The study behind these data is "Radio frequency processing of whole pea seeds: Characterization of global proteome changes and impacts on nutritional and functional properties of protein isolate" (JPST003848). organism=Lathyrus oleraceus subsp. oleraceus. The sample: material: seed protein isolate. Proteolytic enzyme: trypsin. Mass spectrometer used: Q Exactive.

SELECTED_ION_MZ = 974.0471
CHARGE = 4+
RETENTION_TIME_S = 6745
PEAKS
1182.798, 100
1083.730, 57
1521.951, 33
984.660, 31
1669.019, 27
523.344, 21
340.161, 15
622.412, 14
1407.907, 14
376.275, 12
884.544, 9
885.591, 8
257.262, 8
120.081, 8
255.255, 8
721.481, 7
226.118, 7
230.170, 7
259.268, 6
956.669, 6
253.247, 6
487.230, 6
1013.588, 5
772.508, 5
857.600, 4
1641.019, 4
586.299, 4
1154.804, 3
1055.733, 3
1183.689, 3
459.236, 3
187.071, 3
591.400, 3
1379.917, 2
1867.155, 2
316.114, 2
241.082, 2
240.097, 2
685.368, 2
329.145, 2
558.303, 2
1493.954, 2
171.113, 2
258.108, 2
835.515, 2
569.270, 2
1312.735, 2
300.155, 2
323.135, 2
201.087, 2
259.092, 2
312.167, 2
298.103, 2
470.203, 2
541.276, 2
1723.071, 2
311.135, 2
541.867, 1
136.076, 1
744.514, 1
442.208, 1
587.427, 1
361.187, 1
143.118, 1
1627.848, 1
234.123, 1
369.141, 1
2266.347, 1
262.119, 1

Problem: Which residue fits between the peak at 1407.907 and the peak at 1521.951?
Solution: Between the peaks lies a gap of 114.044, matching asparagine (N), for which the residue mass is 114.043.

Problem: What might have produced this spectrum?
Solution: [TMT6plex]-K[TMT6plex]GQLVVVPQNFVVAEQAGEEEGLEYVVFK[TMT6plex]
Conf.: confident, 99%

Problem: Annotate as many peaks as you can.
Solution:
120.081 → imm F
136.076 → imm Y
143.118 → int. VA-CO
171.113 → int. VA
187.071 → int. GE
201.087 → int. AE
226.118 → int. PQ
230.170 → cleaved tag
234.123 → int. NF-CO
240.097 → int. EQ-H2O
241.082 → int. EE-H2O
258.108 → int. EQ
259.092 → int. EE
262.119 → int. NF
298.103 → int. GEE-H2O
300.155 → int. VAE
311.135 → int. AEQ-H2O
316.114 → int. GEE
329.145 → int. AEQ
340.161 → int. PQN
361.187 → int. NFV
376.275 → y1
487.230 → int. PQNF
523.344 → y2
586.299 → int. PQNFV
587.427 → b1
622.412 → y3
685.368 → int. PQNFVV
721.481 → y4
744.514 → a3
772.508 → b3
857.600 → a4
884.544 → y5
885.591 → b4
956.669 → a5
984.660 → b5
1013.588 → y6
1055.733 → a6
1083.730 → b6
1154.804 → a7
1182.798 → b7
1183.689 → y8
1312.735 → y9
1379.917 → a9
1407.907 → b9
1493.954 → a10
1521.951 → b10
1627.848 → y12
1641.019 → a11
1669.019 → b11
1867.155 → b13
2266.347 → b17

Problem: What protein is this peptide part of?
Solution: Legumin J (LEGJ, P05692, Pisum sativum), residues 420 to 448 (other genes whose proteins hold it: 3).

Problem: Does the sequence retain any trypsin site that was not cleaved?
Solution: Missed sites: 1, after K1.

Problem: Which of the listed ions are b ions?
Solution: b1, b3, b4, b5, b6, b7, b9, b10, b11, b13 and b17.